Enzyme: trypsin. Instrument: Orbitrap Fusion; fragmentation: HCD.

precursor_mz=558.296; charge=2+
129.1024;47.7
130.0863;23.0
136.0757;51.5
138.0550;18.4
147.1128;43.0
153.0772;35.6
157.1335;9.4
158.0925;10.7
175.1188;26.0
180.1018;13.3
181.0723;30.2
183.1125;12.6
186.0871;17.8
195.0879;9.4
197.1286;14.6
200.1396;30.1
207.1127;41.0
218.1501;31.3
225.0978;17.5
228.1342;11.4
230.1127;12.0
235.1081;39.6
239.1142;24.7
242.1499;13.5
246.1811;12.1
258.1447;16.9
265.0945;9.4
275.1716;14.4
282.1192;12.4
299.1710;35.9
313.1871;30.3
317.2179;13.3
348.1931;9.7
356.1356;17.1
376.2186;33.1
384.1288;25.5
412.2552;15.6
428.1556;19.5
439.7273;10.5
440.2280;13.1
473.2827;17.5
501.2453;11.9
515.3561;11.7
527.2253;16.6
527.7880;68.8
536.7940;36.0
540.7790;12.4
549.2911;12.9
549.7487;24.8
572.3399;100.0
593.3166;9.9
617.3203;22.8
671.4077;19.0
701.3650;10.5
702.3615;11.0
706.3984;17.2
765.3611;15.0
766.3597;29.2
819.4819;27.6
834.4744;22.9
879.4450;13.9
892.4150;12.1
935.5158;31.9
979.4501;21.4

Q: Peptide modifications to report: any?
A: Yes. Modification(s): carbamylation on the N-terminus.

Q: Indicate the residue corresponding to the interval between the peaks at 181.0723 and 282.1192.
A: Gap 101.0469: threonine (T), residue mass 101.0477.

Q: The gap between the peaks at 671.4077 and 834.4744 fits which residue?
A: Measured gap 163.0667 versus residue mass 163.0633: a match to tyrosine (Y).

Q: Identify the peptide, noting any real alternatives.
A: (+43.01)-HTYVPVTQK [high]

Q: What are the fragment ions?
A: y1-H2O 129.1024 | y1-NH3 130.0863 | immonium Y 136.0757 | y1 147.1128 | a1 153.0772 | b1 181.0723 | y2-NH3 258.1447 | y2 275.1716 | b2 282.1192 | y3 376.2186 | precursor-H2O(2+) 549.2911 | y5 572.3399 | y6 671.4077 | y7 834.4744 | y8 935.5158

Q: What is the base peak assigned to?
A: mz=572.3399; ion=y5; description=the last 5 residues (PVTQK), charge 1+

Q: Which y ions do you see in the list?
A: y1, y2, y3, y5, y6, y7 and y8.